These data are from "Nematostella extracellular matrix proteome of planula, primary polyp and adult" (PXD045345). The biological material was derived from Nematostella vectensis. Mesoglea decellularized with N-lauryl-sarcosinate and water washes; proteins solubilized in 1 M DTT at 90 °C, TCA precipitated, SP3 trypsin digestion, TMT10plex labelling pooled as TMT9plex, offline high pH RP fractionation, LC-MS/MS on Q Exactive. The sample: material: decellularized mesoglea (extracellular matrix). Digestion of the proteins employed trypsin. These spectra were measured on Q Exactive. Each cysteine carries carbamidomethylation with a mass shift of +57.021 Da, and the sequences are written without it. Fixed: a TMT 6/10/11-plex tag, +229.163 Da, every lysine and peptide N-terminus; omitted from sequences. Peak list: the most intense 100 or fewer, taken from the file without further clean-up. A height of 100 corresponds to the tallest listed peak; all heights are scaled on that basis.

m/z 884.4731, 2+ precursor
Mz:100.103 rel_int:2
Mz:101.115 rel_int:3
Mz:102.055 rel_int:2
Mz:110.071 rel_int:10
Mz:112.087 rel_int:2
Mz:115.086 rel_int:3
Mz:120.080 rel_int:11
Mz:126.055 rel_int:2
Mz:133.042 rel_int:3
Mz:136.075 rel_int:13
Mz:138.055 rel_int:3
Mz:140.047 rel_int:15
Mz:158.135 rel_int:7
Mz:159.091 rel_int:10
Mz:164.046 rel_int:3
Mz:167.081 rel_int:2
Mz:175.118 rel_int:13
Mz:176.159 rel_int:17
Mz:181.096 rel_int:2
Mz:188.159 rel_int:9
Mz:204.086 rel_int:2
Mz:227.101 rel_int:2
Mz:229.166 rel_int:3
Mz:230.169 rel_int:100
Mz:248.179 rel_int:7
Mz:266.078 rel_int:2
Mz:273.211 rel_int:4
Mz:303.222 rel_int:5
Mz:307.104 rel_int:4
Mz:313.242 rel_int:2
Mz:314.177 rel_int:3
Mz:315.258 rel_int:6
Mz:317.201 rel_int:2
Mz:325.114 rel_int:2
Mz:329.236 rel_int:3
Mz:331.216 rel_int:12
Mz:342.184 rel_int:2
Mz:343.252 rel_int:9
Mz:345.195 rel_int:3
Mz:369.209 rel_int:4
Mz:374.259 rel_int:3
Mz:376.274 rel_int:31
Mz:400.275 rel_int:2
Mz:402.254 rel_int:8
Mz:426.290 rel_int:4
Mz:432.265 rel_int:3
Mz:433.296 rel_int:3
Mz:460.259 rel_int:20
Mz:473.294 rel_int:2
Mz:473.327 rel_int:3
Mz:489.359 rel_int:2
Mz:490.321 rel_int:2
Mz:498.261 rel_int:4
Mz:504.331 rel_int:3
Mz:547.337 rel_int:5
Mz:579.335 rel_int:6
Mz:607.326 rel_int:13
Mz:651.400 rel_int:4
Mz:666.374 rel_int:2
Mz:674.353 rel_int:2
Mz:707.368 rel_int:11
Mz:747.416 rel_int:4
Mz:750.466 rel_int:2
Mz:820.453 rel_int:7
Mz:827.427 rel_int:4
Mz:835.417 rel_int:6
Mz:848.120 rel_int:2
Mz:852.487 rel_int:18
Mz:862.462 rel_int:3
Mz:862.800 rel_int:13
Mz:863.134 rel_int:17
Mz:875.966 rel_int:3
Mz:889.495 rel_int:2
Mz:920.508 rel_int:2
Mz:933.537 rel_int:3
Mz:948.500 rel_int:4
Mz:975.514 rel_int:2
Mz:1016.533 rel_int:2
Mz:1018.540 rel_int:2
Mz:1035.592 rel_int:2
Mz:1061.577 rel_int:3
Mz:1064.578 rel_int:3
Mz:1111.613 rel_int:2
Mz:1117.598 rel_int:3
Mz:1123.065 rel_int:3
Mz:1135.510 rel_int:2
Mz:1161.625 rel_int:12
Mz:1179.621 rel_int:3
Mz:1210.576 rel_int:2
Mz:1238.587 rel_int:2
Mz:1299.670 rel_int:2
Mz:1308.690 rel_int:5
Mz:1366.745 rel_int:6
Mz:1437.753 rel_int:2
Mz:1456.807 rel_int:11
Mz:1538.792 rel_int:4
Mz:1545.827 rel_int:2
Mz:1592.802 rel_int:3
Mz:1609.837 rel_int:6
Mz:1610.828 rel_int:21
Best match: TEFPMIICGNK (prob. 90%)
Mods: only the fixed ones
Molecular formula: C73[13C]8H132N16[15N]2O21S2
Monoisotopic mass: 1766.9465 Da
Mass error: -8.4 ppm
Cleavages seen: 10 of 10
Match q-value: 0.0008
Protein: Small monomeric GTPase (NEMVEDRAFT_v1g187679, A7SAS1)
Position in protein: 115-125
Measured neutral mass: 1766.932 Da
Ion assignments:
102.055: imm E
120.080: imm F
133.042: imm C(cam)
230.169: whole tag
303.222: a1
331.216: b1
342.184: internal PMI
376.274: y1
432.265: a2
460.259: b2
473.294: y2-NH3
490.321: y2
547.337: y3
579.335: a3
607.326: b3
707.368: y4
820.453: y5
835.417: b5
875.966: precursor-NH3^2
920.508: a6
933.537: y6
948.500: b6
1061.577: b7
1064.578: y7
1161.625: y8
1308.690: y9
1437.753: y10